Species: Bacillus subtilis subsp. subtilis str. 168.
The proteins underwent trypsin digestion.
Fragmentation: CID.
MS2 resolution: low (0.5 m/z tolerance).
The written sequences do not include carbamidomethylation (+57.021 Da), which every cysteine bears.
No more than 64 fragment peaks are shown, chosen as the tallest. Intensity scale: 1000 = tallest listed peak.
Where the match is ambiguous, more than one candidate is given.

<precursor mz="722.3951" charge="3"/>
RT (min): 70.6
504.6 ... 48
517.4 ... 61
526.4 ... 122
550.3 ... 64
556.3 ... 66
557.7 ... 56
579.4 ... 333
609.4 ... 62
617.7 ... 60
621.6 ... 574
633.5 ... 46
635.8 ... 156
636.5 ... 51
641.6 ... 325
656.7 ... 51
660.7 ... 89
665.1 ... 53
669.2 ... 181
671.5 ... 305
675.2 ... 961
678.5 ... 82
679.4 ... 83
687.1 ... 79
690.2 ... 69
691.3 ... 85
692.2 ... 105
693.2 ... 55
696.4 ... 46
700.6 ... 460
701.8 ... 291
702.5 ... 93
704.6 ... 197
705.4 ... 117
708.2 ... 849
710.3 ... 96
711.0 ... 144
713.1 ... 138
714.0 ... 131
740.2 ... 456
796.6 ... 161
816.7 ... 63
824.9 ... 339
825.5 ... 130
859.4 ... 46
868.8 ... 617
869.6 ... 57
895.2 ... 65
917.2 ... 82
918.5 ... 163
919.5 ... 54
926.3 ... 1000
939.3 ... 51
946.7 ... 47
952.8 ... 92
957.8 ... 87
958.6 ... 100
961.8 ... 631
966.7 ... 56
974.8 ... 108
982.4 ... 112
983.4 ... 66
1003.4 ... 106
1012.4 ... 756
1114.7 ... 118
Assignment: (+43.01)-VTADSGIHARPATVLVQTASK
Match confidence: fairly high
Not ruled out: none
Elemental formula: C92H157N29O31
Calculated mass: 2164.1600 Da
Intensity explained: 54%
Bond coverage: 15 of 20
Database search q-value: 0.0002
Stretches of unproven order: P11-A12, V16-A19, S20-K21
Matched peaks:
504.6 ... 48 [?]
517.4 ... 61 [?]
526.4 ... 122 [b10++]
550.3 ... 64 [?]
556.3 ... 66 [b6-H2O]
557.7 ... 56 [?]
579.4 ... 333 [y17+++]
609.4 ... 62 [?]
617.7 ... 60 [?]
621.6 ... 574 [?]
633.5 ... 46 [y6]
635.8 ... 156 [y12++]
636.5 ... 51 [?]
641.6 ... 325 [y19+++]
656.7 ... 51 [?]
660.7 ... 89 [b13++]
665.1 ... 53 [?]
669.2 ... 181 [?]
671.5 ... 305 [y13++]
675.2 ... 961 [y20+++]
678.5 ... 82 [?]
679.4 ... 83 [?]
687.1 ... 79 [?]
690.2 ... 69 [?]
691.3 ... 85 [?]
692.2 ... 105 [?]
693.2 ... 55 [?]
696.4 ... 46 [?]
700.6 ... 460 [?]
701.8 ... 291 [?]
702.5 ... 93 [?]
704.6 ... 197 [?]
705.4 ... 117 [?]
708.2 ... 849 [?]
710.3 ... 96 [b14++]
711.0 ... 144 [?]
713.1 ... 138 [?]
714.0 ... 131 [?]
740.2 ... 456 [y14++]
796.6 ... 161 [y15++]
816.7 ... 63 [?]
824.9 ... 339 [y16++]
825.5 ... 130 [?]
859.4 ... 46 [?]
868.8 ... 617 [y17++]
869.6 ... 57 [?]
895.2 ... 65 [?]
917.2 ... 82 [?]
918.5 ... 163 [?]
919.5 ... 54 [?]
926.3 ... 1000 [y18++]
939.3 ... 51 [?]
946.7 ... 47 [y9]
952.8 ... 92 [?]
957.8 ... 87 [?]
958.6 ... 100 [?]
961.8 ... 631 [y19++]
966.7 ... 56 [b19++]
974.8 ... 108 [?]
982.4 ... 112 [?]
983.4 ... 66 [?]
1003.4 ... 106 [?]
1012.4 ... 756 [y20++]
1114.7 ... 118 [y11]